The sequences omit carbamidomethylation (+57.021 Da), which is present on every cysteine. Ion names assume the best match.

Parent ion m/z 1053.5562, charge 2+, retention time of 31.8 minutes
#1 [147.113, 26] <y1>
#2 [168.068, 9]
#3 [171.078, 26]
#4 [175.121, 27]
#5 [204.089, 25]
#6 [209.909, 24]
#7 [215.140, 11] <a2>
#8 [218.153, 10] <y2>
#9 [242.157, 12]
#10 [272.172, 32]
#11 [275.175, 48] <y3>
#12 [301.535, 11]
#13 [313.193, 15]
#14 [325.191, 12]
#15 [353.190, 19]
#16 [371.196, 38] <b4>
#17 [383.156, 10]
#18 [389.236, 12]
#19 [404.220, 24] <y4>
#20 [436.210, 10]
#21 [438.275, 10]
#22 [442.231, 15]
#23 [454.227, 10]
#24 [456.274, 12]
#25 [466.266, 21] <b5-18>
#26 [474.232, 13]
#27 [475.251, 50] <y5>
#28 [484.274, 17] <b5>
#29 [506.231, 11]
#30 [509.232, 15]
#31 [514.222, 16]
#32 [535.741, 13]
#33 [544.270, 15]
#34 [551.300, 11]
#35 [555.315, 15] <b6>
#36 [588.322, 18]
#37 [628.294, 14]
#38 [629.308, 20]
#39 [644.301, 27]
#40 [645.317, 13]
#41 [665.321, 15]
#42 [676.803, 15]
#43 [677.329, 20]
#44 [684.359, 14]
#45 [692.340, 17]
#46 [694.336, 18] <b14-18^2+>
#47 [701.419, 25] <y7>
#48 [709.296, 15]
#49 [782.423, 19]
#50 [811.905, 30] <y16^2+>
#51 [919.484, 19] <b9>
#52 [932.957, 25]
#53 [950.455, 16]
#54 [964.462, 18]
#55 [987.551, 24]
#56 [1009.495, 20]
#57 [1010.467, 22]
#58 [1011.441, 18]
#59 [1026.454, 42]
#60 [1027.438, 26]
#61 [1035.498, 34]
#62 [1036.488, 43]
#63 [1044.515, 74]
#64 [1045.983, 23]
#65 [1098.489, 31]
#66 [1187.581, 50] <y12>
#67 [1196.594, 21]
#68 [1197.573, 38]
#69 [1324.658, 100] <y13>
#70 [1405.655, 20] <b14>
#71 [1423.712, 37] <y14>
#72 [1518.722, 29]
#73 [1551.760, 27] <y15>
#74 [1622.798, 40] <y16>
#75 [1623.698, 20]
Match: EIGAIAQVHAENGDLIAEGAK, 99%
Molecular formula: C90H148N26O32
Monoisotopic mass: 2105.0753 Da
Precursor error: +10.7 ppm
Matched intensity: 36%
Bonds covered: 12 of 20
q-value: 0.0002
Source protein: Dihydropyrimidinase (DPYS, Q14117)

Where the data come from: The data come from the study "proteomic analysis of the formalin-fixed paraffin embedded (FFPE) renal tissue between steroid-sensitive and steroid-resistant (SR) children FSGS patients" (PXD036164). Species sampled: Homo sapiens. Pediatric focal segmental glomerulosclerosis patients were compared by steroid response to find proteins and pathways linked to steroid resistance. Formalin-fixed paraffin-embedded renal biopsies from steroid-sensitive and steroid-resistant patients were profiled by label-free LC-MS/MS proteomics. Conditions of this sample: material: kidney biopsy, formalin-fixed paraffin-embedded; clinical group: focal segmental glomerulosclerosis (children). Cleaved with trypsin. Tandem mass spectra were obtained on Q Exactive HF by means of HCD fragmentation.